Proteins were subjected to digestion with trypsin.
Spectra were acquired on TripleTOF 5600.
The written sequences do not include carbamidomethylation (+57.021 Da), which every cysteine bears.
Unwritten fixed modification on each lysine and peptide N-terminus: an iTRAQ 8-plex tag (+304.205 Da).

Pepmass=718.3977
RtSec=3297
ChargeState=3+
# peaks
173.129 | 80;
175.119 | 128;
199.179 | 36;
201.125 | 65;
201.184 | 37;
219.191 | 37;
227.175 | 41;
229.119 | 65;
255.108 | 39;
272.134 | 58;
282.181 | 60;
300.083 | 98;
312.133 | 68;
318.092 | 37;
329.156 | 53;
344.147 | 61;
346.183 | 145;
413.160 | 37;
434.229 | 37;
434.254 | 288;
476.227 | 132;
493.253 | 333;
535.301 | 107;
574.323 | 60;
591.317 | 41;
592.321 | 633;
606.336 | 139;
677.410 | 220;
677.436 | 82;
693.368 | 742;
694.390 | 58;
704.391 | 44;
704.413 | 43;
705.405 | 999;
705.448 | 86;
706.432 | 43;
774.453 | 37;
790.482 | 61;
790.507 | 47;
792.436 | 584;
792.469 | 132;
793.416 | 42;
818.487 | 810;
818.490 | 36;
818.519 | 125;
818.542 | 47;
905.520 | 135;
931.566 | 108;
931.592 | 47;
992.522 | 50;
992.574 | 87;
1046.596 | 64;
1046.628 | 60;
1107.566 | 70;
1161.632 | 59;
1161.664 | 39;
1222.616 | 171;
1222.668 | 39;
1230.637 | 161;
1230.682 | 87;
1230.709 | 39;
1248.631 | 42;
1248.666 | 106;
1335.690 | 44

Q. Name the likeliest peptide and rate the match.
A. ETGLLLDDSLVSLFGNR 0.99

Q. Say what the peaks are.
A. 705.41 is b4 | 693.37 is y6 | 592.32 is b3 | 792.44 is y7 | 493.25 is y4 | 434.25 is b1 | 677.41 is a4 | 1222.62 is y11 | 1230.64 is b9-H2O | 346.18 is y3 | 606.34 is y5 | 905.52 is y8 | 476.23 is y4-NH3 | 175.12 is y1 | 931.57 is b6 | 535.30 is b2 | 1248.67 is b9 | 300.08 is DDS-H2O internal | 173.13 is SL-CO internal | 1107.57 is y10 | 201.13 is SL internal | 229.12 is LD internal | 1046.60 is b7 | 344.15 is LDD internal | 1161.63 is b8 | 272.13 is y2-NH3 | 329.16 is y3-NH3 | 1335.69 is y12 | 227.18 is LL internal | 318.09 is DDS internal | 199.18 is LL-CO internal | 818.49 is b5

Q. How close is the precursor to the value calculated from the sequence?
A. The expected m/z is 718.3967, making the error +1.4 ppm.